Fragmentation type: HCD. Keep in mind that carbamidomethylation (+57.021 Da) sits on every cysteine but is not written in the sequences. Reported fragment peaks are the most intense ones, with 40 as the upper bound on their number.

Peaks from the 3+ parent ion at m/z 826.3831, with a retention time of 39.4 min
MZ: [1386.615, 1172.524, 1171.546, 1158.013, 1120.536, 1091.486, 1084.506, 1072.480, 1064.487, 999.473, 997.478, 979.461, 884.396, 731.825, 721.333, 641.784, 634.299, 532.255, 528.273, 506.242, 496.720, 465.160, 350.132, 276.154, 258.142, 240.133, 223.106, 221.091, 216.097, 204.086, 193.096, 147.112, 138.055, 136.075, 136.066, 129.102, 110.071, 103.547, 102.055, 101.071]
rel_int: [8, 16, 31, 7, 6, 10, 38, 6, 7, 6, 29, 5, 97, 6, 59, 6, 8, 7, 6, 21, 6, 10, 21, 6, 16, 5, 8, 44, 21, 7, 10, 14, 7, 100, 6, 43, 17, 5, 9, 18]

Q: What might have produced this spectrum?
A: YGEN[+0.9840]GVQKDVSQSSIYSQTEEK
ID confidence: 0.98

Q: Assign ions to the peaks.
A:
101.071  immonium Q
102.055  immonium E
129.102  y1-H2O
136.075  immonium Y
147.112  y1
193.096  a2
216.097  int(SQ)
221.091  b2
258.142  y2-H2O
276.154  y2
350.132  b3
465.160  b4
496.720  b9++
506.242  y4
634.299  y5
641.784  y11-NH3++
721.333  y6
731.825  b14-H2O++
884.396  y7
979.461  y8-H2O
997.478  y8
1064.487  y19++
1084.506  y9
1091.486  b10
1171.546  y10
1386.615  y12